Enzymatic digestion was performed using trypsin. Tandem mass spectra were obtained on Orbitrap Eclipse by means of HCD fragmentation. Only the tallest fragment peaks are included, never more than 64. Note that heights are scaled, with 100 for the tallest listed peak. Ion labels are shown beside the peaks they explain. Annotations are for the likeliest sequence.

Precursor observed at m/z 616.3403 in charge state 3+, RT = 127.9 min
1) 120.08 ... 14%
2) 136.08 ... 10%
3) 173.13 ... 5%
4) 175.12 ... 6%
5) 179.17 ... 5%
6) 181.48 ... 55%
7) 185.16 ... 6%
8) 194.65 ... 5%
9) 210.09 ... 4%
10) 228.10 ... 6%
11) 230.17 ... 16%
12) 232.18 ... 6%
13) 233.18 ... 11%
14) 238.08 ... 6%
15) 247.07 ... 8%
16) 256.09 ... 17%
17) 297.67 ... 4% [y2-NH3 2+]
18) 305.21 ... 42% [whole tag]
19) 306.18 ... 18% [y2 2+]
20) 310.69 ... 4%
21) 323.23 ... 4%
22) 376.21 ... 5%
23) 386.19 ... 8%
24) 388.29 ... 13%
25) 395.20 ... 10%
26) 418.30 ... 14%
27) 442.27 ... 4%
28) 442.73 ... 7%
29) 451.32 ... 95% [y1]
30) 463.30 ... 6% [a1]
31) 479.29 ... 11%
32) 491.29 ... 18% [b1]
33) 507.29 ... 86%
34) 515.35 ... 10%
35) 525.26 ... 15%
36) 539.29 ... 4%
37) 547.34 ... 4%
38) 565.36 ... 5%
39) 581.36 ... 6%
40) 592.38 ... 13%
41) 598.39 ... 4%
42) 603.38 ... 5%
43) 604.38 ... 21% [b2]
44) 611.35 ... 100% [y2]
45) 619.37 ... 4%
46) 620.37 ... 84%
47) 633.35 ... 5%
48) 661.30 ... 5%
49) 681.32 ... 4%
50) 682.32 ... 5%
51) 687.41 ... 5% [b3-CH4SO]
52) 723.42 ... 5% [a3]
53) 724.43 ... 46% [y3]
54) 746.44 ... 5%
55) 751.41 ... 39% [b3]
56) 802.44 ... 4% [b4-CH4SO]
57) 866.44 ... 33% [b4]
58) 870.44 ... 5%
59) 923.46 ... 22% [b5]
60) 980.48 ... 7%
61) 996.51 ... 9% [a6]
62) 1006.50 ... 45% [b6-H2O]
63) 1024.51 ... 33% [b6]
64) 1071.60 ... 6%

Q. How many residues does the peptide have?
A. 10 amino acid residues.

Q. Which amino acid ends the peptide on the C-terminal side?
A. Lysine, written K.

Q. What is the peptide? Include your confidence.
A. [+304.2071]-WLM[+15.9949]DGTVLC[+57.0215]K[+304.2071]
How sure: good

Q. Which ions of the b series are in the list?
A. b1, b2, b3, b4, b5 and b6.

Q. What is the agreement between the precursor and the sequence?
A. Calculated m/z 616.3399 implies an error of +0.7 ppm.